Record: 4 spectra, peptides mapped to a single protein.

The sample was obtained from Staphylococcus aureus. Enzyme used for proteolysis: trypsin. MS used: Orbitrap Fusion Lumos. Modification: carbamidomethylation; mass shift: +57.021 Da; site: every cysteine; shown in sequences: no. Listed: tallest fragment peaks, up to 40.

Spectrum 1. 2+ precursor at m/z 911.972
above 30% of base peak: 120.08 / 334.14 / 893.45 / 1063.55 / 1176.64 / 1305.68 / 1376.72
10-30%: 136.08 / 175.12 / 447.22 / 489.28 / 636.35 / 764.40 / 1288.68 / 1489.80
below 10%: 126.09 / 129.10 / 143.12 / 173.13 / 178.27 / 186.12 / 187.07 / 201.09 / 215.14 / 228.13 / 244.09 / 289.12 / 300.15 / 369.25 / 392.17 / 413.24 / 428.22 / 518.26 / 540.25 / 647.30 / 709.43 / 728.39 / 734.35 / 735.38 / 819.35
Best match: DAFLAELK(+42.01)EQFSQVR - good, 90%
Interpreted peaks: immonium F (120.08) | immonium K(ac)-NH3 (126.09) | immonium K(ac) (143.12) | y1 (175.12) | b2 (187.07) | internal AE (201.09) | internal QV (228.13) | internal K(+42.01)E (300.15) | b3 (334.14) | internal ELK(+42.01) (413.24) | b4 (447.22) | y4 (489.28) | b5 (518.26) | y5 (636.35) | b6 (647.30) | y6 (764.40) | y7 (893.45) | y8 (1063.55) | y9 (1176.64) | y10 (1305.68) | y11 (1376.72) | y12 (1489.80)

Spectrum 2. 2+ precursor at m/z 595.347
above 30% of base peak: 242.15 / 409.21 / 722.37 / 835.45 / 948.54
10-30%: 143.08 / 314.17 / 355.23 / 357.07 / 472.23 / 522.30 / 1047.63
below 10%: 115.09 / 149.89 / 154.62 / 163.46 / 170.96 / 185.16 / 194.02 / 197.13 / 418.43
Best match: AAVILAEIFDK - firm, 99%
Interpreted peaks: a2 (115.09) | b2 (143.08) | b3 (242.15) | internal LAE (314.17) | b4 (355.23) | y3 (409.21) | y6 (722.37) | y7 (835.45) | y8 (948.54)

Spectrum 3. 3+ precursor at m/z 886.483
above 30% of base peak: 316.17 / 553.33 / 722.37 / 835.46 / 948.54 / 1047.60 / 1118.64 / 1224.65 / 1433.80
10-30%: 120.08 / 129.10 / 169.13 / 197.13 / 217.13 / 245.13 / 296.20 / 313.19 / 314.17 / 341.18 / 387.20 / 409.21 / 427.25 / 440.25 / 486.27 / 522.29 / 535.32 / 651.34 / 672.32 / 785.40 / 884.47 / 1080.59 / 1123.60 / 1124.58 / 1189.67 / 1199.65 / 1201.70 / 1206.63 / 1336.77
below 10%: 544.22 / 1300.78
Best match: GSPVVLKPSEETPFAAVILAEIFDK - firm, 99%
Interpreted peaks: immonium F (120.08) | y1-H2O (129.10) | internal PV-CO (169.13) | internal PV (197.13) | internal PF-CO (217.13) | internal PF (245.13) | internal PVV (296.20) | a4 (313.19) | internal LAE (314.17) | internal PFA (316.17) | b4 (341.18) | internal PFAA (387.20) | y3 (409.21) | internal ILAE (427.25) | b5 (440.25) | internal PFAAV (486.27) | y4 (522.29) | b6-H2O (535.32) | internal PSEET (544.22) | b6 (553.33) | y5 (651.34) | y6 (722.37) | y7 (835.46) | y8 (948.54) | y9 (1047.60) | y10 (1118.64) | b11 (1123.60) | y11 (1189.67) | b12-H2O (1206.63) | b12 (1224.65) | y13 (1433.80)

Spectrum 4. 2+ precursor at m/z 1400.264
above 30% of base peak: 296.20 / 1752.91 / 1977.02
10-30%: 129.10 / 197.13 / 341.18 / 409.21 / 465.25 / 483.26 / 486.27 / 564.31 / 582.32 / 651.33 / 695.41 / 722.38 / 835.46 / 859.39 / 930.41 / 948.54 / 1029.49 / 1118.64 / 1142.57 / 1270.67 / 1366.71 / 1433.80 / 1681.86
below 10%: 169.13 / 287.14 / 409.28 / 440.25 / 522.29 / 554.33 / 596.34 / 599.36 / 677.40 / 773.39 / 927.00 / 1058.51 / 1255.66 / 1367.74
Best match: AAGSPVVLKPSEETPFAAVILAEIFDK - firm, 99%
Interpreted peaks: y1-H2O (129.10) | internal PV-CO (169.13) | internal PV (197.13) | b4 (287.14) | internal PVV (296.20) | internal GSPV (341.18) | y3 (409.21) | internal PVVL (409.28) | b6-H2O (465.25) | b6 (483.26) | internal PFAAV (486.27) | y4 (522.29) | a7 (554.33) | b7-H2O (564.31) | b7 (582.32) | internal PFAAVI (599.36) | y5 (651.33) | b8-H2O (677.40) | b8 (695.41) | y6 (722.38) | y7 (835.46) | y8 (948.54) | y10 (1118.64) | b14 (1366.71) | y13 (1433.80) | b17 (1681.86) | b18 (1752.91) | y18 (1977.02)

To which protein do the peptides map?
Putative aldehyde dehydrogenase (SAV2122, Q99SD6).

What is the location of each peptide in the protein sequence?
AAGSPVVLKPSEETPFAAVILAEIFDK (162-188), GSPVVLKPSEETPFAAVILAEIFDK (164-188), AAVILAEIFDK (178-188), DAFLAELKEQFSQVR (293-307).

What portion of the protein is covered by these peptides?
The coverage comes to 42 of 475 residues, or 9%.